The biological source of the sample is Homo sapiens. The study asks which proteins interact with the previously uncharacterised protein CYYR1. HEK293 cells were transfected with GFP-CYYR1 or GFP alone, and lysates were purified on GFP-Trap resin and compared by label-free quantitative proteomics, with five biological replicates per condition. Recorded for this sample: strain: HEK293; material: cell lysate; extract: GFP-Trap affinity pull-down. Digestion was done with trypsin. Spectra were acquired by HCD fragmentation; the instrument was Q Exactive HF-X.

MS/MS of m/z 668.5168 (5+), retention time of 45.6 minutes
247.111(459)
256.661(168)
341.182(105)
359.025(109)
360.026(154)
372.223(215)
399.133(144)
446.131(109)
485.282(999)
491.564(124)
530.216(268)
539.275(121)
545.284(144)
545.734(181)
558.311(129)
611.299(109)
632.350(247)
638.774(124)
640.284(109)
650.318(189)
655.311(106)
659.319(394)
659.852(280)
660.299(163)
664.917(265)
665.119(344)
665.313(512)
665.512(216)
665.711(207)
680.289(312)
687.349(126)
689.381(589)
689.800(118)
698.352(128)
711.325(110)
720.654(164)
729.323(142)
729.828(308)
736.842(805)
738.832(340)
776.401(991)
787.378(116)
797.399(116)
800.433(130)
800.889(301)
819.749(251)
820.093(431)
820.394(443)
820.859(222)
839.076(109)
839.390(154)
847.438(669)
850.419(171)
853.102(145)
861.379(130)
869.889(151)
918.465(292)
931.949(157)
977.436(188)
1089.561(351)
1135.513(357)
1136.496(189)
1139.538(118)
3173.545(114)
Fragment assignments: 736.842 is y12++, 665.119 is precursor-NH3^5, 738.832 is b12++, 680.289 is b11-H2O++, 729.828 is b12-H2O++, 800.889 is y13++, 530.216 is b4+, 664.917 is precursor-H2O^5, 977.436 is b24+++, 545.734 is b9++, 850.419 is y14++, 931.949 is y15++, 869.889 is b14++, 861.379 is b14-NH3++, 698.352 is y6+, 638.774 is b10++, 491.564 is y12+++, 655.311 is b16+++
Putative peptide: REEDGHTHQWTVYVKPYRNEDMSAYVK - fairly high, 90%
Chemical formula: C147H216N42O46S | Calculated monoisotopic mass: 3337.5575 Da | Mass error: -2.9 ppm | Bonds covered: 10 of 26 | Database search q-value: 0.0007 | Taxon: Homo sapiens | Measured neutral mass: 3337.548 Da | Residues whose order the peaks leave open: R1-D4, G5-Q9, T11-V12, Y17-D21, M22-A24, Y25-K27